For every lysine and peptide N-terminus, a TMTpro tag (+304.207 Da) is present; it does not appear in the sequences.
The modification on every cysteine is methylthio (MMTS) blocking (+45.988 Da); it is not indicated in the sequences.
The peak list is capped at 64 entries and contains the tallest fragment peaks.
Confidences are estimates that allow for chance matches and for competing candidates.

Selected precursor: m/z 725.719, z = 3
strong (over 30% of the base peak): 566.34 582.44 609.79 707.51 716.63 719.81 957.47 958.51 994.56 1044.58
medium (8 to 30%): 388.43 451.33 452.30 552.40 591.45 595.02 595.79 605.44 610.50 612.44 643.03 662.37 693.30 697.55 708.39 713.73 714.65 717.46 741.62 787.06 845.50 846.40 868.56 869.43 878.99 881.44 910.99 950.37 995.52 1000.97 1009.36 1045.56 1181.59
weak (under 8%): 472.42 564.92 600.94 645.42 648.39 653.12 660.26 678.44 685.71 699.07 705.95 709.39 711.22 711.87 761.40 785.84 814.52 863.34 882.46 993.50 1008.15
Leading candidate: LNLSCIHSPVVNELMR
Estimated confidence: secure
Mods: only the fixed ones; Theoretical neutral mass: 2174.1335 Da; Bonds covered: 10 of 15; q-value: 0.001; From protein: Nucleolar protein 58 (NOP58, Q9Y2X3); Organism: Homo sapiens; Precursor neutral mass: 2174.135 Da
Peak assignments:
mz,ion
662.37,y5
761.40,y6
957.47,y8
1044.58,y9
1181.59,y10
591.45,y10²⁺
645.42,b3
881.44,b5
994.56,b6
566.34,b7²⁺
609.79,b8²⁺
814.52,b12²⁺
878.99,b13²⁺
1000.97,b15²⁺
582.44,y10-H2O²⁺
863.34,b5-H2O
600.94,b8-H2O²⁺
719.81,parent-H2O³⁺
882.46,b5 iso1
958.51,y8 iso1
995.52,b6 iso1
1045.56,y9 iso1

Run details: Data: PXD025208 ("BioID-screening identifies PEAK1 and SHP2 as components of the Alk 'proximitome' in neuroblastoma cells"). The biological source of the sample is Homo sapiens. Experimental condition: strain: neuroblastoma cell line expressing inducible ALK-BirA*; material: cells; extract: streptavidin pull-down of biotinylated proteins. Enzymatic digestion was performed using trypsin. Fragmentation: CID; instrument: Orbitrap Fusion Lumos. MS2 resolution: low (0.5 m/z tolerance).